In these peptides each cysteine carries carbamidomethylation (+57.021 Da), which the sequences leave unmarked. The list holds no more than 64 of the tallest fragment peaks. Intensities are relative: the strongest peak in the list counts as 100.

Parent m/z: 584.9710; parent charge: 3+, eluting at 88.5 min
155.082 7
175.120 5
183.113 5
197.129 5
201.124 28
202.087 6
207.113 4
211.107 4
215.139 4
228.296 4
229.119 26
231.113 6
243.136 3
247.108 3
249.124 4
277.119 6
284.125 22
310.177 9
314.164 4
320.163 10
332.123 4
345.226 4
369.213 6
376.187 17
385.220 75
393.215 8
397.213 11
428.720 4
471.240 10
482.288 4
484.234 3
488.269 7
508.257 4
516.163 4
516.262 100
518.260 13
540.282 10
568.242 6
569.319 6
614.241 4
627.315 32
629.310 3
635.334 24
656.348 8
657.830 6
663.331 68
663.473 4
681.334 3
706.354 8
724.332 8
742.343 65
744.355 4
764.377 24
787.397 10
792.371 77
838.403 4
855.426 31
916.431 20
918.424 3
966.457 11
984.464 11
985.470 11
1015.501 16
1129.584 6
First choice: EVLPGEIVEMSSHGIR (prob. 99%)
Chemical formula: C75H125N21O25S
Monoisotopic mass: 1751.8876 Da
Ions assigned:
175.120,y1 +R
345.226,y3 +GI
482.288,y4 +H
569.319,y5 +S
656.348,y6 +S
787.397,y7 +M
916.431,y8 +E
1015.501,y9 +V
508.257,y9^2
629.310,y11^2 +EI
657.830,y12^2 +G
706.354,y13^2 +P
471.240,y13^3
229.119,b2 +EV
320.163,y6-NH3^2
211.107,b2-H2O
201.124,a2

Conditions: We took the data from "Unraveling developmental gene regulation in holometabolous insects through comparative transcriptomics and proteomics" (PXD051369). Source organism: Bombyx mori. Experimental condition: material: whole animal; time: pupa, day 3 post-pupation; stage: pupa. Digestion: trypsin. Spectra were recorded on Orbitrap Exploris 480 using HCD fragmentation.